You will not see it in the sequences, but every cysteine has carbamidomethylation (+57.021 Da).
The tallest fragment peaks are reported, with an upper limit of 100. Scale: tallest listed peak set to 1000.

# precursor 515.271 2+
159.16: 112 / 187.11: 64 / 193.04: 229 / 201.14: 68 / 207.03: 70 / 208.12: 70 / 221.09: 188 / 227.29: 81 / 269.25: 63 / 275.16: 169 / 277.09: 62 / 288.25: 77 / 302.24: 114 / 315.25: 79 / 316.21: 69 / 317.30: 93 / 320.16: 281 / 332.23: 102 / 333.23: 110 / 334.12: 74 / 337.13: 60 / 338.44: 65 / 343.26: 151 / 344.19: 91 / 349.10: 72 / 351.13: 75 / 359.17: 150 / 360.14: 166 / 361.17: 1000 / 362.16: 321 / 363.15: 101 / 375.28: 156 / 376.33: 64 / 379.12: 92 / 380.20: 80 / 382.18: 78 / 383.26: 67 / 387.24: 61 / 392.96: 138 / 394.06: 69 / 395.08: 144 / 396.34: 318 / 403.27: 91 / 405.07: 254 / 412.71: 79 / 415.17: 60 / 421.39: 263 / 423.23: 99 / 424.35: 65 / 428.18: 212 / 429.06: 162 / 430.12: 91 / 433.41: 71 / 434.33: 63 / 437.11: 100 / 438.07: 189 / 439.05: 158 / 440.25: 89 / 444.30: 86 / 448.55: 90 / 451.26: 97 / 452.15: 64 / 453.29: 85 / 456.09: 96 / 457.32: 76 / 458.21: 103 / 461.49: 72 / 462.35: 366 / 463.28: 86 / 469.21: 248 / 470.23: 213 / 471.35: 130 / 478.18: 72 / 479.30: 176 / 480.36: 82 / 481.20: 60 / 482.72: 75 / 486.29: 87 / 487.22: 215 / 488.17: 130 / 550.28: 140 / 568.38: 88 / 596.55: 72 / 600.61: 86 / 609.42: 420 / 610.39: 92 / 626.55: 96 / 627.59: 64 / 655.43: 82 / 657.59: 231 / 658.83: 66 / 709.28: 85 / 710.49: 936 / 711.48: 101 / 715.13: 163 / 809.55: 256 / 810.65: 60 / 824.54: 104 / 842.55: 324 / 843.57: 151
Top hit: GYVTFSSIR
Confidence: 99%
Other candidates: none found
Formula: C47H72N12O14; Calculated monoisotopic mass: 1028.5291 Da; Intensity explained: 29%; Bonds covered: 6 of 8; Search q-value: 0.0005; Protein match: Probable eukaryotic initiation factor 4A (TCDM_00483, V5BS80); Position in protein: 277-285; Measured neutral mass: 1028.527 Da; Order taken from the database: G1-Y2, I8-R9
Fragment assignments: 710.49 (y6), 609.42 (y5), 462.35 (y4), 396.34 (y7-H2O^2), 320.16 (b3), 421.39 (b4), 809.55 (y7), 221.09 (b2), 375.28 (y3), 302.24 (b3-H2O), 711.48 (y6 13C), 610.39 (y5 13C), 403.27 (b4-H2O), 568.38 (b5), 444.30 (y4-H2O), 463.28 (y4 13C), 655.43 (b6), 288.25 (y2), 810.65 (y7 13C)

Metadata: Taxon: Trypanosoma cruzi Dm28c. Experimental condition: strain: Dm28c; treatment: pull-down bait TceIF4AIII. Digestion was done with trypsin. Instrument for these spectra: LTQ Orbitrap XL ETD. Expect fragment mass errors of up to 0.5 m/z.